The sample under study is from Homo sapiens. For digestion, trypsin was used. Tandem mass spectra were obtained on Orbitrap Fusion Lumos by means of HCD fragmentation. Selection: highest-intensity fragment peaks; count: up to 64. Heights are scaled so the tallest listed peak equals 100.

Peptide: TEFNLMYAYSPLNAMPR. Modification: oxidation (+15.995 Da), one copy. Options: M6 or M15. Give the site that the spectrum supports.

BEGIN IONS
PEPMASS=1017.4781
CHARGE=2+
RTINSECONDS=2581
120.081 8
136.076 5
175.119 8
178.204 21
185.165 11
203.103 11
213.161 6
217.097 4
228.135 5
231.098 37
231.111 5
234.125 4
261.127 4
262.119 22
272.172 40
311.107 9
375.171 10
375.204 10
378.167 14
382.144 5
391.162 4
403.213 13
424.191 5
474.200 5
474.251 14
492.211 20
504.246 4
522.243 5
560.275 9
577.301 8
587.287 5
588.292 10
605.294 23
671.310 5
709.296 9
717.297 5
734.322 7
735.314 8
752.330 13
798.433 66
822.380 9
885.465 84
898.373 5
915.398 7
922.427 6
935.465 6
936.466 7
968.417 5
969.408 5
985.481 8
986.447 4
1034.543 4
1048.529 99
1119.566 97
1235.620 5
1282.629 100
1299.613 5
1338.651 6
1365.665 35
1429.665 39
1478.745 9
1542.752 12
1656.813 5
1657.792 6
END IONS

Compatible with y9 at 1048.529, y10 at 1119.566 and y11 at 1282.629: M6. Not compatible: M15. site: M6 | peptide: TEFNLM(ox)YAYSPLNAMPR.

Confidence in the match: secure
Annotation: y1 (175.119) | y2 (272.172) | y3 (403.213) | y4 (474.251) | y5 (588.292) | y7 (798.433) | y8 (885.465) | y9 (1048.529) | y10 (1119.566) | y11 (1282.629) | y12 (1429.665) | y13 (1542.752) | b2 (231.098) | b3 (378.167) | b4 (492.211) | b5 (605.294) | b6 (752.330) | b7 (915.398) | y12-CH4SO (1365.665) | y13-CH4SO (1478.745) | b4-H2O (474.200) | b5-H2O (587.287) | b6-H2O (734.322) | b7-NH3 (898.373) | b8-CH4SO (922.427) | b8-H2O (968.417) | b8-NH3 (969.408) | a2 (203.103) | a5 (577.301) | precursor-CH4SO++ (985.481) | internal-NL (228.135) | internal-FN-CO (234.125) | internal-LM(ox) (261.127) | internal-FN (262.119) | internal-M(ox)Y (311.107) | internal-NLM(ox) (375.171) | internal-FNL (375.204) | internal-M(ox)YA (382.144) | internal-EFN (391.162) | internal-LM(ox)Y (424.191) | internal-EFNL (504.246) | internal-FNLM(ox) (522.243) | Imm-F (120.081) | Imm-Y (136.076)